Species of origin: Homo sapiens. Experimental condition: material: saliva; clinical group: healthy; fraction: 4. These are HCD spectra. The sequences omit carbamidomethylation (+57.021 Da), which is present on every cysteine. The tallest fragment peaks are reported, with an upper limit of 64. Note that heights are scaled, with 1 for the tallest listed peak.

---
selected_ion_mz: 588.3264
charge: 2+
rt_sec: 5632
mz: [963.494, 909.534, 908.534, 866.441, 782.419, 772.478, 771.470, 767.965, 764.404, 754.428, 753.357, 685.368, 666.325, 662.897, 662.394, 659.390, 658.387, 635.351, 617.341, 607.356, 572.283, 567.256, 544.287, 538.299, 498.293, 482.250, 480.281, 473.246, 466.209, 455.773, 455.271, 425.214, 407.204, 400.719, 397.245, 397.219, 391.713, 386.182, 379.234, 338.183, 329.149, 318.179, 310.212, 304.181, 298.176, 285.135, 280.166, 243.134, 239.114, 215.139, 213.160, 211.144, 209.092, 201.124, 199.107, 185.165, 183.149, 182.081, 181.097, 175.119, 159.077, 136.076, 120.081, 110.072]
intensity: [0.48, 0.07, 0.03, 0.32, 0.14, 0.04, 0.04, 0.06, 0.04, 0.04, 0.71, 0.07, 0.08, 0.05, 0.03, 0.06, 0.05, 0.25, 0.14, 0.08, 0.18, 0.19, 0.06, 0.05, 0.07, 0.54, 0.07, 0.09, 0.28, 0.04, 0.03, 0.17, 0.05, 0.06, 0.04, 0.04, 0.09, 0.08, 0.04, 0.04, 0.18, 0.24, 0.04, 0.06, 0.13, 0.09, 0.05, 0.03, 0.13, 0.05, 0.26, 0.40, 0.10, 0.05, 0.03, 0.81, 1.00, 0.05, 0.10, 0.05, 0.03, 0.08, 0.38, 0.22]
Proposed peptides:
  VLPLSVTHFY (near certain)
Calculated mass: 1174.6386 Da
Bonds covered: 8 of 9
Protein: Dehydrogenase/reductase SDR family member 11 (DHRS11, Q6UWP2)
Residues: 157-166
Species: Homo sapiens
Order not shown by the fragments: V1-L2
Interpreted peaks:
  110.072 H immonium
  120.081 F immonium
  136.076 Y immonium
  182.081 y1+
  183.149 LP-CO internal
  185.165 a2+
  201.124 LS internal
  211.144 LP internal
  213.160 b2+
  239.114 TH internal
  280.166 PLS-H2O internal
  285.135 HF internal
  298.176 PLS internal
  310.212 b3+
  329.149 y2+
  338.183 VTH internal
  386.182 THF internal
  397.245 PLSV internal
  425.214 SVTH internal
  466.209 y3+
  473.246 y8-H2O++
  482.250 y8++
  498.293 PLSVT internal
  567.256 y4+
  635.351 PLSVTH internal
  666.325 y5+
  753.357 y6+
  866.441 y7+
  963.494 y8+